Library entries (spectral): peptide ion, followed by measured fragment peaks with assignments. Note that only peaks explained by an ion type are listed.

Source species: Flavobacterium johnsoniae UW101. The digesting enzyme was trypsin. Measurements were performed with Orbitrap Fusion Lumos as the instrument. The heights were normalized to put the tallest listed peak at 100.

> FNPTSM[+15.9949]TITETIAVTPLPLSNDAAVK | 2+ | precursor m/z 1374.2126
199.107,4.6(internal-PT) 262.118,11.6(b2) 298.177,6.4(internal-VTP) 312.192,6.3(internal-TPL) 388.255,13.3(y4) 433.174,9.9(internal-PTSM[+15.9949])
527.247,11.4(internal-PLSND) 534.223,8.4(internal-PTSM[+15.9949]T) 598.285,6.3(internal-PLSNDA) 617.325,9.8(y6) 647.310,8.3(internal-PTSM[+15.9949]TI) 676.274,5.0(b6-H2O)
704.359,22.1(y7) 777.324,9.0(b7-H2O) 795.331,7.5(b7) 890.407,9.2(b8-H2O) 908.413,7.2(b8) 914.495,77.0(y9)
1027.577,6.7(y10) 1124.632,100.0(y11) 1221.537,8.8(b11-H2O) 1225.679,72.9(y12) 1324.748,28.3(y13) 1395.784,45.4(y14)
1508.871,12.8(y15) 1840.001,15.3(y18)
P(correct): 99%

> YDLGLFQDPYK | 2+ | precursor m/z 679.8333
120.080,36.8(immonium F) 129.102,18.8(y1-H2O) 130.086,6.5(y1-NH3) 136.075,100.0(immonium Y) 147.112,22.6(y1) 233.128,23.3(internal-PY-CO)
251.102,44.2(a2) 261.122,12.2(internal-PY) 261.158,8.6(internal-LF) 279.097,72.7(b2) 286.139,15.7(internal-DLG) 389.217,9.4(y3-H2O)
391.160,15.0(internal-FQD) 407.228,99.9(y3) 522.254,15.1(y4) 650.312,12.8(y5) 797.381,68.6(y6) 910.464,24.2(y7)
950.466,19.2(y8-NH3) 967.484,69.0(y8) 1080.568,22.4(y9) 1195.592,16.2(y10)
P(correct): 99%

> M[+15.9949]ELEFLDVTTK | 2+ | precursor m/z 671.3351
120.080,41.0(immonium F) 129.102,64.1(y1-H2O) 147.112,46.4(y1) 213.086,62.0(b2-CH4SO) 248.160,58.7(y2) 249.090,76.8(a2)
277.085,95.4(b2) 326.170,46.2(b3-CH4SO) 349.207,80.5(y3) 390.168,100.0(b3) 448.274,48.8(y4) 563.302,61.7(y5)
676.385,42.4(y6) 823.455,87.7(y7) 934.486,38.6(y8-H2O) 952.496,86.9(y8) 1065.578,78.9(y9)
P(correct): 99%

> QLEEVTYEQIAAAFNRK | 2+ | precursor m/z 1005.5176
201.123,5.5(internal-VT) 214.155,21.9(a2) 224.139,10.8(b2-H2O) 225.124,17.6(b2-NH3) 241.082,17.0(internal-EE-H2O) 242.150,13.5(b2)
259.092,28.4(internal-EE) 354.166,22.5(b3-NH3) 371.192,13.5(b3) 482.226,19.2(b4-H2O) 483.211,14.3(b4-NH3) 500.237,10.1(b4)
564.324,13.3(y4) 635.362,16.1(y5) 683.326,10.9(b6-NH3) 706.399,26.0(y6) 777.437,33.7(y7) 890.521,27.6(y8)
996.509,10.5(p-H2O++) 997.013,16.7(p-NH3++) 1018.580,34.6(y9) 1147.620,41.2(y10) 1310.687,41.1(y11) 1393.730,7.3(y12-H2O)
1394.708,11.6(y12-NH3) 1411.734,100.0(y12) 1510.800,17.0(y13) 1639.840,19.6(y14) 1768.891,22.1(y15)
P(correct): 99%

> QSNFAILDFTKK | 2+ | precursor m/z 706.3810
129.102,53.4(y1-H2O) 130.086,7.4(y1-NH3) 147.113,24.7(y1) 185.128,27.5(internal-AI) 188.103,10.3(a2) 198.087,18.2(b2-H2O)
199.072,10.7(b2-NH3) 202.082,9.9(internal-SN) 216.098,24.4(b2) 230.150,26.5(internal-TK) 263.102,6.6(internal-DF) 275.208,21.0(y2)
298.212,9.5(internal-AIL) 312.131,11.4(b3-H2O) 313.115,52.9(b3-NH3) 330.141,9.7(b3) 333.156,10.8(internal-NFA) 342.203,11.5(internal-ILD)
376.256,21.5(y3) 459.198,10.1(b4-H2O) 460.183,59.2(b4-NH3) 523.325,26.6(y4) 530.238,15.6(b5-H2O) 531.221,36.2(b5-NH3)
541.815,7.6(y9++) 638.352,38.9(y5) 643.323,10.3(b6-H2O) 697.377,44.3(p-H2O++) 697.878,56.5(p-H2O++ isotope) 751.435,100.0(y6)
846.506,7.0(y7-H2O) 864.519,85.6(y7) 871.433,24.2(b8-H2O) 917.544,8.3(y8-H2O) 935.556,87.5(y8) 1018.497,12.5(b9-H2O)
1082.625,37.3(y9) 1196.668,36.2(y10) 1283.696,15.0(y11)
P(correct): 99%